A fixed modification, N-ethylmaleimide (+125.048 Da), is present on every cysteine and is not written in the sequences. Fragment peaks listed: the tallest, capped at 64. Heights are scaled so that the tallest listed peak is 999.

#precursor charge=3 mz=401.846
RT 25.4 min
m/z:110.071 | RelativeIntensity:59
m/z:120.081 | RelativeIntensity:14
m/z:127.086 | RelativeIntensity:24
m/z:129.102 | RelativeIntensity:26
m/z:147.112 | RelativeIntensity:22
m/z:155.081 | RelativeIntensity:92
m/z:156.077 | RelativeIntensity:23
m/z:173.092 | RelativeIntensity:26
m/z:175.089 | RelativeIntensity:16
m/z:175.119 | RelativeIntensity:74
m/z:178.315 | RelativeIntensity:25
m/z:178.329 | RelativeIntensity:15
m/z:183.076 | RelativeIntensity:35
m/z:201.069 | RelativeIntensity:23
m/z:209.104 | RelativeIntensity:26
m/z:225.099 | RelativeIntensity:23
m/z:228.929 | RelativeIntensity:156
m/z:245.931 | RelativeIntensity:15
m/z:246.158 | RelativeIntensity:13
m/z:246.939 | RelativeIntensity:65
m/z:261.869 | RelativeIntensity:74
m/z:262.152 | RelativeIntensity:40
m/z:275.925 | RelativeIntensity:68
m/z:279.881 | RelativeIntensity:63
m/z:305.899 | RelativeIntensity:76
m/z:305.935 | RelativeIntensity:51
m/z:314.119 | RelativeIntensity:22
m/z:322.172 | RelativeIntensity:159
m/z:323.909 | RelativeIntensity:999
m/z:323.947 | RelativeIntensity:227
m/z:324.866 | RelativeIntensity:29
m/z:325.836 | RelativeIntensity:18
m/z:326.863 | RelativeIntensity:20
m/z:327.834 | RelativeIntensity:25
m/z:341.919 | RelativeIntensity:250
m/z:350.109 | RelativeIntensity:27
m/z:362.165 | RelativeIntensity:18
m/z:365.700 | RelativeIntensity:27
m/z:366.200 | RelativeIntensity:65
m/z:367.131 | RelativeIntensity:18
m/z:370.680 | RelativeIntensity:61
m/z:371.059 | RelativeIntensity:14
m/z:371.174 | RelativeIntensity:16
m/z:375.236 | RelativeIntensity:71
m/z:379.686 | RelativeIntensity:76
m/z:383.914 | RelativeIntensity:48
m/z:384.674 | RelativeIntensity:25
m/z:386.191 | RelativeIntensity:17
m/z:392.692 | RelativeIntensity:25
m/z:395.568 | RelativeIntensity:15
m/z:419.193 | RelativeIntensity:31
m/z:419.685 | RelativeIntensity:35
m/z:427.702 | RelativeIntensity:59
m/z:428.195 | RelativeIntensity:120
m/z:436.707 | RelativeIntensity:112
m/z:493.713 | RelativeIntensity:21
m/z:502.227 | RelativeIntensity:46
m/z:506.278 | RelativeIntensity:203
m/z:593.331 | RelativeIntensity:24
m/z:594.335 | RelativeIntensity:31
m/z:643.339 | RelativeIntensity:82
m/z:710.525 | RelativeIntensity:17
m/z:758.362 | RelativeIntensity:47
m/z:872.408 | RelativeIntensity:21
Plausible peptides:
1) EAMNDHMLSR: 0.99
Modified residues: none; Neutral mass: 1202.516 Da; Stretches of unproven order: E1-A2
Fragment matches: imm(H) = 110.071 | a2 = 173.092 | y1 = 175.119 | b2-H2O = 183.076 | y2 = 262.152 | b3-H2O = 314.119 | y5^2 = 322.172 | y6-H2O^2 = 370.680 | y6-NH3^2 = 371.174 | y3 = 375.236 | y6^2 = 379.686 | y7-H2O^2 = 427.702 | y7-NH3^2 = 428.195 | y7^2 = 436.707 | y8-NH3^2 = 493.713 | y8^2 = 502.227 | y4 = 506.278 | y5 = 643.339 | y6 = 758.362 | y7 = 872.408

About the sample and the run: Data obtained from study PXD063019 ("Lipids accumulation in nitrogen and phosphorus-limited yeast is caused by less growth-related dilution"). Organisms in this study: Yarrowia lipolytica and Rhodotorula toruloides. Peptides were generated by digestion with trypsin. Fragmentation type: HCD.